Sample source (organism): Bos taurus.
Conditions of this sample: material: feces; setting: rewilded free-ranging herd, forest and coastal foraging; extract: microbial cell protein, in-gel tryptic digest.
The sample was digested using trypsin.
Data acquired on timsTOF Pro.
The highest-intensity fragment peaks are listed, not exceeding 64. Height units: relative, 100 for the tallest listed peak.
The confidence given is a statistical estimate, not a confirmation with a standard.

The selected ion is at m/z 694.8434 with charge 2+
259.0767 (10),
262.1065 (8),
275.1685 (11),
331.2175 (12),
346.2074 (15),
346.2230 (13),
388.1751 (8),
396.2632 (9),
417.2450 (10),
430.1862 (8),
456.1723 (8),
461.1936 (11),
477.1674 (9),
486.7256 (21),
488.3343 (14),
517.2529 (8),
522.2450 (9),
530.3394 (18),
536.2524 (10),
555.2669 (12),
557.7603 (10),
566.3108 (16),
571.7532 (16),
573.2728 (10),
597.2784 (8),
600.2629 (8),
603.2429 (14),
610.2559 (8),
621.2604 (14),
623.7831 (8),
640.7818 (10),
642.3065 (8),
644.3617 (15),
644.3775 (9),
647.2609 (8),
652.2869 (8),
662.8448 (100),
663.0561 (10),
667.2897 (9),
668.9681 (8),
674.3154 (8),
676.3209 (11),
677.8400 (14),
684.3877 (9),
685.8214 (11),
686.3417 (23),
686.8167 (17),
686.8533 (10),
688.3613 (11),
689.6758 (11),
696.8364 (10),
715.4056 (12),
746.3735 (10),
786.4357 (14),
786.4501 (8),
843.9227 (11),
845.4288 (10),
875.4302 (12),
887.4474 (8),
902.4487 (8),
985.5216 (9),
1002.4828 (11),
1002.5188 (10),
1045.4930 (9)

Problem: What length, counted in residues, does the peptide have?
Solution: The peptide is 14 residues long.

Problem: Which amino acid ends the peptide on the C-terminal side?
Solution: Lysine, written K.

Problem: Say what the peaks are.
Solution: b2 at 259.0767, y3 at 275.1685, y4 at 346.2074, y5 at 417.2450, b8²⁺ at 430.1862, b9²⁺ at 486.7256, b10²⁺ at 522.2450, y6 at 530.3394, b11²⁺ at 557.7603, b5 at 603.2429, y7 at 644.3775, precursor-CH4SO²⁺ at 662.8448, precursor-NH3²⁺ at 686.3417, y8 at 715.4056, y9 at 786.4501, y11 at 1002.5188

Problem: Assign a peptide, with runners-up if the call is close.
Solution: (-17.03)-QM(+15.99)KSEAANLAAAGK
Reliability: 99%

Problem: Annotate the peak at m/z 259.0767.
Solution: The peak at m/z 259.0767 is assigned to b2, which represents the first 2 residues (QM), charge 1+.

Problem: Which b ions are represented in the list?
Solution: b2, b5, b8, b9, b10 and b11.

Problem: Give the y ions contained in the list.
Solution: y3, y4, y5, y6, y7, y8, y9 and y11.